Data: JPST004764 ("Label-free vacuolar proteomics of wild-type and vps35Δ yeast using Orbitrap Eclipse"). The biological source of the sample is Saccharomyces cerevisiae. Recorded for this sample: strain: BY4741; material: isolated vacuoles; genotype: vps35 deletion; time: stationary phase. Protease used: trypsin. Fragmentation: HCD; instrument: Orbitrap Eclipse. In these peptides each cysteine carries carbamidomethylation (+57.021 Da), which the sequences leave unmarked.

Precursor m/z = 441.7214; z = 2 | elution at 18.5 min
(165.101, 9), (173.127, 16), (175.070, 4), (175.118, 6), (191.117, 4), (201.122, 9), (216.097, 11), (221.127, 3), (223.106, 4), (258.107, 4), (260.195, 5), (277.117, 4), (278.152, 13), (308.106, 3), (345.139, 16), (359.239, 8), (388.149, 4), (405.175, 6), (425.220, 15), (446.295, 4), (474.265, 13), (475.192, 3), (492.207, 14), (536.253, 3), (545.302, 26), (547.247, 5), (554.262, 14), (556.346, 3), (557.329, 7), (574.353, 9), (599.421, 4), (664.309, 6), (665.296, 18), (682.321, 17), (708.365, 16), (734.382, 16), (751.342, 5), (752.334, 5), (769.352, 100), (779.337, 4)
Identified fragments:
278.152 → y2
425.220 → y3
554.262 → y4
682.321 → y5
769.352 → y6
201.122 → b2
536.253 → y4-H2O
664.309 → y5-H2O
665.296 → y5-NH3
751.342 → y6-H2O
173.127 → a2
216.097 → int. SQ
258.107 → int. QE
277.117 → int. EF
345.139 → int. SQE
405.175 → int. QEF
492.207 → int. SQEF
Putative IDs:
* ISQEFMK (99%)
PTMs: none
Theoretical neutral mass: 881.4317 Da
Bonds covered: 5 of 6
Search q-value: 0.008
Protein match: Sorting nexin MVP1 (MVP1, P40959)
Taxon: Saccharomyces cerevisiae
Precursor neutral mass: 881.428 Da
Residues the ladder does not order: M6-K7